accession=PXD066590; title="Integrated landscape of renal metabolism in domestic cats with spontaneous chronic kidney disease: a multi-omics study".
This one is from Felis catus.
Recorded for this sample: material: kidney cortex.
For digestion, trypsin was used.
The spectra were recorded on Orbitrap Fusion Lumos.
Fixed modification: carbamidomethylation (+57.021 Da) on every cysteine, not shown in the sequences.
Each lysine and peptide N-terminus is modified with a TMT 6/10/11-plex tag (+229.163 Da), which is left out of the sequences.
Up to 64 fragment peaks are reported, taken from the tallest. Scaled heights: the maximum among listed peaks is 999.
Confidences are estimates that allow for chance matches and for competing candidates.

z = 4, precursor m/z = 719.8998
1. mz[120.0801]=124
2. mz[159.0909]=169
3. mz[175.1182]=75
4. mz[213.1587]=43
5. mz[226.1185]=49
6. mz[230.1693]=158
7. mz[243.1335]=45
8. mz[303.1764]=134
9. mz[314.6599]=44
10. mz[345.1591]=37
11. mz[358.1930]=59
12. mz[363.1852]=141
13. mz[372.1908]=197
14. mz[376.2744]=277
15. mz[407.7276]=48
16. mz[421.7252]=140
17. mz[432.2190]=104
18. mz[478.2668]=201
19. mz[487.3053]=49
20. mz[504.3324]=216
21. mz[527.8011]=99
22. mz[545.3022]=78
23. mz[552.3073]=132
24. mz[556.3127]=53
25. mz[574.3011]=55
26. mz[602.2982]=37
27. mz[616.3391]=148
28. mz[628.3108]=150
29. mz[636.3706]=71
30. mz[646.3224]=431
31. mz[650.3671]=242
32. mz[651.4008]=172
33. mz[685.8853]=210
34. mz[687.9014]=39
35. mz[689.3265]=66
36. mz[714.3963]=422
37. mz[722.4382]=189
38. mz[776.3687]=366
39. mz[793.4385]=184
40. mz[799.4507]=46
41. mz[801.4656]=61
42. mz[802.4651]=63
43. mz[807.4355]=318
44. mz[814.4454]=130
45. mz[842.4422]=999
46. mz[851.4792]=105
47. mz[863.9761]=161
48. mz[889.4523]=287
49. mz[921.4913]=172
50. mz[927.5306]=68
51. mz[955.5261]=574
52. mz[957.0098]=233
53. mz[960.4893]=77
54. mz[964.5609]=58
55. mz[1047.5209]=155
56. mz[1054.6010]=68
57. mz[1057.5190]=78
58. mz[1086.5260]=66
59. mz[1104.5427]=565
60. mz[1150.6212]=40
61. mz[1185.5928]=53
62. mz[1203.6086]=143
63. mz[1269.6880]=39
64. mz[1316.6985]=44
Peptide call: GATDDKGPVAGWLN(+0.98)ALEAFQK
ID confidence: confident
Alternatives: nothing close
Modified residues: deamidation on N14
Elemental formula: C122[13C]12H209N28[15N]3O38
Theoretical neutral mass: 2875.5688 Da
Mass error: +0.4 ppm
Explained intensity: 35%
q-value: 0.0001
Species: Felis catus
Neutral mass: 2875.570 Da
Residues the ladder does not order: G1-D4, K6-G7, P8-V9
Assignments: 714.3963 -> b11²⁺, 807.4355 -> b12²⁺, 376.2744 -> y1, 650.3671 -> b9²⁺, 957.0098 -> b15²⁺, 504.3324 -> y2, 685.8853 -> b10²⁺, 722.4382 -> y4, 651.4008 -> y3, 921.4913 -> b14²⁺, 159.0909 -> imm W, 863.9761 -> b13²⁺, 230.1693 -> tag ion, 552.3073 -> b7²⁺, 120.0801 -> imm F, 851.4792 -> y5, 689.3265 -> b5, 964.5609 -> y6, 574.3011 -> b4, 487.3053 -> y2-NH3, 1150.6212 -> y8